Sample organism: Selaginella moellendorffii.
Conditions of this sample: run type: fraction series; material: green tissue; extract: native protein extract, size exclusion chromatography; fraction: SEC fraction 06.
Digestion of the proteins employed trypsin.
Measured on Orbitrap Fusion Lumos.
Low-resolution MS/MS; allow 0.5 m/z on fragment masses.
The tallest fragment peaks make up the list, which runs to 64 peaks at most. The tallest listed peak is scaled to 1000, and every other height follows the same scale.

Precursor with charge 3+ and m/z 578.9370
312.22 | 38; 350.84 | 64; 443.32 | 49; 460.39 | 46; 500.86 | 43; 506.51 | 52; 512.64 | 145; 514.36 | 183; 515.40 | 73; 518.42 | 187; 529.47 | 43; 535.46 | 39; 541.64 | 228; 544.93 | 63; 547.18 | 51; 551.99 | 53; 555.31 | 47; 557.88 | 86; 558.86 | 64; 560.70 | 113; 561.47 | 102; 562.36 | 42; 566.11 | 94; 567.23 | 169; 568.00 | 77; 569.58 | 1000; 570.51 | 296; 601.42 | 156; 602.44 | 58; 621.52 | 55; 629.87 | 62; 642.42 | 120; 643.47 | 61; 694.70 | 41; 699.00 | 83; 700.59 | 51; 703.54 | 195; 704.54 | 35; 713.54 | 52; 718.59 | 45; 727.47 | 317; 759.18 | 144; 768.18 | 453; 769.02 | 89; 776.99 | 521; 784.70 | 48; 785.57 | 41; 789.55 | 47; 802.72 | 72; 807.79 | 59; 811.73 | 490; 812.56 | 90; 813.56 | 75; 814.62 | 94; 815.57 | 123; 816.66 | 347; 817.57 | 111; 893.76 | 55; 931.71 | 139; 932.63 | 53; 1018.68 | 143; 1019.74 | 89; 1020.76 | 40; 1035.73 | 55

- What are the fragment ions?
  * 514.36 = y4
* 601.42 = y5 +S
* 700.59 = y6 +V
* 815.57 = y7 +D
* 566.11 = y10^2 +TTL
* 629.87 = y11^2 +Q
* 768.18 = y13^2 +EM(+15.99)
* 512.64 = y13^3
* 811.73 = y14^2 +S
* 541.64 = y14^3
* 1035.73 = b9
* 518.42 = b9^2
* 759.18 = y13-H2O^2
* 703.54 = y12^2 or b13-H2O^2

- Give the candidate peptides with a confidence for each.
  1. LSEM(+15.99)QTTLDVSSDHR (firm, 99%)